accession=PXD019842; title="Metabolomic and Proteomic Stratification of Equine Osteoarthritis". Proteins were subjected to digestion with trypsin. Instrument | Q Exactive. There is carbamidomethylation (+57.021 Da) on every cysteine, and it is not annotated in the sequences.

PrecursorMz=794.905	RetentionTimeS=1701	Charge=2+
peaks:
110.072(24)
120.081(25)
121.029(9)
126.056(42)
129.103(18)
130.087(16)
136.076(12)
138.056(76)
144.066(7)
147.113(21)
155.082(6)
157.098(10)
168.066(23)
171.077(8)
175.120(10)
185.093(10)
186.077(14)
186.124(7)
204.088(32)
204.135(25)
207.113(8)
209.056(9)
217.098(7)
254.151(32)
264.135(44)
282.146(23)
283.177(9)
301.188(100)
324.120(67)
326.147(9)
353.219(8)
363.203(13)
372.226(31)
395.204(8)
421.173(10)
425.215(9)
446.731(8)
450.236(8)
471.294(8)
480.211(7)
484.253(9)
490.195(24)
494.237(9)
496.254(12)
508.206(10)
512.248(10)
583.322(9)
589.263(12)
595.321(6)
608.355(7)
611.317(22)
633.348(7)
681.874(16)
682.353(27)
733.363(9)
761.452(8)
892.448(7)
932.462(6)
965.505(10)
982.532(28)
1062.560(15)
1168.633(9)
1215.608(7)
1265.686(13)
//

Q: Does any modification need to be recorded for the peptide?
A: Yes, this peptide has cyclisation to pyroglutamate on the N-terminus.

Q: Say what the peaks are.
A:
mz,ion
110.072,imm. H
129.103,y1-18
130.087,y1-17
147.113,y1
155.082,PG internal
157.098,PS-28 internal
185.093,PS internal
186.124,y2-18
204.135,y2
209.056,b2-18
264.135,PPS-18 internal
282.146,PPS internal
283.177,y3-18
301.188,y3
324.120,b3
326.147,TSH internal
372.226,y4
395.204,SHVA internal
421.173,b4
425.215,VTSH internal
471.294,y5
480.211,a5
490.195,b5-18
508.206,b5
589.263,b6-18
608.355,y6
633.348,y13(2+)
681.874,y14(2+)
965.505,y10-17
982.532,y10
1168.633,y12
1265.686,y13

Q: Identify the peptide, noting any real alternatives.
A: (pyro)-QDPPSVSVTSHVAPGK
Estimated probability: 99%

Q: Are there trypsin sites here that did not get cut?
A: No, none.

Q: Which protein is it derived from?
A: Zinc-alpha-2-glycoprotein (AZGP1, A0A3Q2I8Y6), residues 229 to 244.

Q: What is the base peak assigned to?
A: That's y3 at m/z 301.188, in other words the last 3 residues (PGK), charge 1+.

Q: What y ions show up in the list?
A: y1, y2, y3, y4, y5, y6, y10, y12, y13 and y14.